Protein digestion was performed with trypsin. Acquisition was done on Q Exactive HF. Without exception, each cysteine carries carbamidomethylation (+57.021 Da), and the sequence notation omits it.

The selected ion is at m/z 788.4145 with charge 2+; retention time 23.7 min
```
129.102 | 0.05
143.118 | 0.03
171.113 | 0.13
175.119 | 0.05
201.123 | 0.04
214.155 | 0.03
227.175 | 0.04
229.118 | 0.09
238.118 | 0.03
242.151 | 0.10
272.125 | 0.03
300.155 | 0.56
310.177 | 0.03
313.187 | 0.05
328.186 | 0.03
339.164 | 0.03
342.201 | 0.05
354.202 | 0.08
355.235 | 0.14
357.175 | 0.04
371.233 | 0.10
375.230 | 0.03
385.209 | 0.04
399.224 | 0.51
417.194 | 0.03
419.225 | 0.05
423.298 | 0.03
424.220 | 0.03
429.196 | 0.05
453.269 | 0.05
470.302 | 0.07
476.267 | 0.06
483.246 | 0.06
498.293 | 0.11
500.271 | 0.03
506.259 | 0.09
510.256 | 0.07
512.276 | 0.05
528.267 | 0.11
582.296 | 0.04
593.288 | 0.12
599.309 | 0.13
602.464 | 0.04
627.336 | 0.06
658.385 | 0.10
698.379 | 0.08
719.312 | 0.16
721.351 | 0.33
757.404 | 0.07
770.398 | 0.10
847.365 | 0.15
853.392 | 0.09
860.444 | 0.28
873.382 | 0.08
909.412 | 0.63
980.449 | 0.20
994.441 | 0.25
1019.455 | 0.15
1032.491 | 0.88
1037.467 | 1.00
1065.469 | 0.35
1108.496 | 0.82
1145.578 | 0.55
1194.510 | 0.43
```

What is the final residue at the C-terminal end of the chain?
Lysine, K.

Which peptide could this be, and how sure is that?
1. LLQLAGAGMGASSGGSAK | 0.99

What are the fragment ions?
129.102 [y1-18], 201.123 [y2-17], 227.175 [b2], 242.151 [internal LAG], 313.187 [internal QLA], 355.235 [b3], 419.225 [y5], 506.259 [y6], 593.288 [y7], 721.351 [y9], 909.412 [y11], 980.449 [y12], 1019.455 [y13-18], 1037.467 [y13], 1108.496 [y14]

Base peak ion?
m/z 1037.467, ion y13, the last 13 residues (GAGMGASSGGSAK), charge 1+.

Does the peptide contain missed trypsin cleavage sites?
It has none.